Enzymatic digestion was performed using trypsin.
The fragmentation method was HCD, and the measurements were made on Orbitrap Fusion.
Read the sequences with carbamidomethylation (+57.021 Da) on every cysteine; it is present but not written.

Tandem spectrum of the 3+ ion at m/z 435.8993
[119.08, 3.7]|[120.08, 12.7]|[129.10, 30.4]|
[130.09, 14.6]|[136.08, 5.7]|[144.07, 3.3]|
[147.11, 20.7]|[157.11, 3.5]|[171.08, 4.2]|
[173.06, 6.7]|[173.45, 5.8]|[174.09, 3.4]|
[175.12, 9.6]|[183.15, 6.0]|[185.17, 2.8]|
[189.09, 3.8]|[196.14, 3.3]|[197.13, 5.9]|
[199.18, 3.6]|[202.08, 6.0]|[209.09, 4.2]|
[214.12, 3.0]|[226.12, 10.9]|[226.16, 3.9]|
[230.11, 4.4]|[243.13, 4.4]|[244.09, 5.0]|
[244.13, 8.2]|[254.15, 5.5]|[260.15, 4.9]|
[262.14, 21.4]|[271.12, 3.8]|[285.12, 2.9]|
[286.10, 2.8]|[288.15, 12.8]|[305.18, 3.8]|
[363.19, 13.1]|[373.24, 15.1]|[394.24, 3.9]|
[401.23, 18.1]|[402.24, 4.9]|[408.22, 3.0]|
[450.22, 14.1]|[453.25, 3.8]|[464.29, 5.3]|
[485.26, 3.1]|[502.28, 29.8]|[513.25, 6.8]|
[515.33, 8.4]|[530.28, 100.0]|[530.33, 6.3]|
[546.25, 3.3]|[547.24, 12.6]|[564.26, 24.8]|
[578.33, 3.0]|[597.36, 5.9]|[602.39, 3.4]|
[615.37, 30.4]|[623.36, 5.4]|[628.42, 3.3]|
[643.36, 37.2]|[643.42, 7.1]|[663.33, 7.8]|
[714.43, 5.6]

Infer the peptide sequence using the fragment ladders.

The precursor is at m/z 435.8993, its charge is 3+, and its neutral mass is 1304.676 Da.

y ions in order from the C-terminus, measured from water plus a proton (19.018):
y1 147.11: +128.09 = K
y2 262.14: +115.03 = D
y3 363.19: +101.05 = T
y4 450.22: +87.03 = S
y5 564.26: +114.04 = N
y6 663.33: +99.07 = V
Gap from the last y ion to MH+: 642.35 = a gap of unknown composition

The b ions, taken from the N-terminus, build up from a proton (1.007):
b2 288.15: +287.14 = perhaps M + R, or T + W (order unknown)
b3 401.23: +113.08 = L/I
b4 530.28: +129.05 = E
b5 643.36: +113.08 = L/I

Result: [gap 287.14]LELVNSTDK, incomplete where a mass is shown. L = Leu or Ile.

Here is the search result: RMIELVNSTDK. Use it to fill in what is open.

The gap of 287.14 is RM, calculated 287.142.
Its calculated mass is 1304.676 Da, and the precursor gives 1304.676.

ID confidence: 99%
Explained peaks:
  530.28 b4
  643.36 b5
  129.10 y1-H2O
  615.37 a5
  502.28 a4
  564.26 y5
  262.14 y2
  147.11 y1
  401.23 b3
  373.24 a3
  130.09 y1-NH3
  450.22 y4
  363.19 y3
  288.15 b2
  547.24 y5-NH3
  244.13 y2-H2O
  663.33 y6
  513.25 b4-NH3
  202.08 internal NS
  260.15 a2
  171.08 internal ST-H2O
  189.09 internal ST
  271.12 b2-NH3
  174.09 internal NS-CO
  546.25 y5-H2O
  214.12 internal VN